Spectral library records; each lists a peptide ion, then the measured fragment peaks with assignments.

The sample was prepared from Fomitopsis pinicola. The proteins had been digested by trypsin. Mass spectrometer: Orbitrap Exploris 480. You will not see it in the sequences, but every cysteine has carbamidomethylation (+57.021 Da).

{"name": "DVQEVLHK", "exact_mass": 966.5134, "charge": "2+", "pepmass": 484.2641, "peaks": [
  {"mz": 127.086, "intensity": 46},
  {"mz": 129.066, "intensity": 23},
  {"mz": 129.102, "intensity": 223, "ion": "y1-18"},
  {"mz": 130.086, "intensity": 64, "ion": "y1-17"},
  {"mz": 131.262, "intensity": 24},
  {"mz": 136.076, "intensity": 42},
  {"mz": 142.086, "intensity": 47},
  {"mz": 147.113, "intensity": 156, "ion": "y1"},
  {"mz": 156.077, "intensity": 28},
  {"mz": 157.133, "intensity": 32},
  {"mz": 158.964, "intensity": 28},
  {"mz": 169.097, "intensity": 46},
  {"mz": 171.149, "intensity": 64},
  {"mz": 175.119, "intensity": 53},
  {"mz": 187.108, "intensity": 1000, "ion": "a2"},
  {"mz": 215.103, "intensity": 98, "ion": "b2"},
  {"mz": 219.511, "intensity": 21},
  {"mz": 226.528, "intensity": 35},
  {"mz": 226.559, "intensity": 228},
  {"mz": 251.151, "intensity": 57, "ion": "int LH"},
  {"mz": 258.109, "intensity": 43, "ion": "int QE"},
  {"mz": 266.161, "intensity": 100, "ion": "y2-18"},
  {"mz": 284.172, "intensity": 169, "ion": "y2"},
  {"mz": 323.093, "intensity": 37},
  {"mz": 343.159, "intensity": 35, "ion": "b3"},
  {"mz": 350.220, "intensity": 24, "ion": "int VLH"},
  {"mz": 357.178, "intensity": 29, "ion": "int VQE"},
  {"mz": 359.206, "intensity": 23},
  {"mz": 368.214, "intensity": 68, "ion": "y6-18^2"},
  {"mz": 368.706, "intensity": 153, "ion": "y6-17^2"},
  {"mz": 369.098, "intensity": 49},
  {"mz": 395.124, "intensity": 124},
  {"mz": 397.257, "intensity": 66, "ion": "y3"},
  {"mz": 411.188, "intensity": 27},
  {"mz": 416.597, "intensity": 25},
  {"mz": 441.131, "intensity": 310},
  {"mz": 472.203, "intensity": 33, "ion": "b4"},
  {"mz": 475.730, "intensity": 48},
  {"mz": 476.221, "intensity": 42},
  {"mz": 496.326, "intensity": 64, "ion": "y4"},
  {"mz": 562.303, "intensity": 28},
  {"mz": 590.295, "intensity": 44},
  {"mz": 607.338, "intensity": 61},
  {"mz": 608.329, "intensity": 22},
  {"mz": 625.367, "intensity": 139, "ion": "y5"},
  {"mz": 668.349, "intensity": 27},
  {"mz": 723.281, "intensity": 40},
  {"mz": 726.354, "intensity": 45},
  {"mz": 735.417, "intensity": 62, "ion": "y6-18"},
  {"mz": 736.398, "intensity": 216, "ion": "y6-17"},
  {"mz": 753.427, "intensity": 180, "ion": "y6"},
  {"mz": 767.370, "intensity": 63},
  {"mz": 799.395, "intensity": 35}
]}
Probability correct: 99%